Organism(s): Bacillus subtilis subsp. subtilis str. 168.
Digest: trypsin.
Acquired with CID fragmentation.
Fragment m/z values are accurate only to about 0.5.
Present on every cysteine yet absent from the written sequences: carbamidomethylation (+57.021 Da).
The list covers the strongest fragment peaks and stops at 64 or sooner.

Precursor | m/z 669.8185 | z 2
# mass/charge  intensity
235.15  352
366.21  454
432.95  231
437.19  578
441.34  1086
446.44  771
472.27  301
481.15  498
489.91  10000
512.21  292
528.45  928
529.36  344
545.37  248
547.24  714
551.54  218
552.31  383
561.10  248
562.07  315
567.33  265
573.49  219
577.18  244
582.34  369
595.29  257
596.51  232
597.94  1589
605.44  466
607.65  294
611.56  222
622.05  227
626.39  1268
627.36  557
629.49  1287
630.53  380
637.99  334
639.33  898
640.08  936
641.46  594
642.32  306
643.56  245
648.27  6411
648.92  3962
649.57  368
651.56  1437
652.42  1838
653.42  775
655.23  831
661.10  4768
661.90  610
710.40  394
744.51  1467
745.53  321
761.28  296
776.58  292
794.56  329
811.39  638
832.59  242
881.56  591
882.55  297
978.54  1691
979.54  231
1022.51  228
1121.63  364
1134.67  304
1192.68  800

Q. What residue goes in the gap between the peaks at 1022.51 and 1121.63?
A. The peaks are 99.12 apart, matching valine (V) with residue mass 99.07.

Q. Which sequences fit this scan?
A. (carb)-TTDPHDTPNVAK (high, 85%); alternatively anything else (very low, 15%)

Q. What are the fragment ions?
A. {"489.91": "y9^2+", "661.10": "parent-H2O^2+", "978.54": "y9", "597.94": "y11^2+", "744.51": "y7", "629.49": "y6", "441.34": "y8^2+", "528.45": "y5", "1192.68": "b11", "811.39": "b7", "881.56": "y8", "710.40": "b6", "630.53": "y6 isotope", "1121.63": "b10", "529.36": "y5 isotope", "745.53": "y7 isotope", "882.55": "y8 isotope", "567.33": "a5", "595.29": "b5", "979.54": "y9 isotope", "1022.51": "b9"}

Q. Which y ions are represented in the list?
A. y5, y6, y7, y8, y9 and y11.

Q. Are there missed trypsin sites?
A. Missed sites: 0.

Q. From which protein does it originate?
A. Cell division protein FtsX (ftsX, O34876), residues 129 to 140.

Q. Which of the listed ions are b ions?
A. b5, b6, b7, b9, b10 and b11.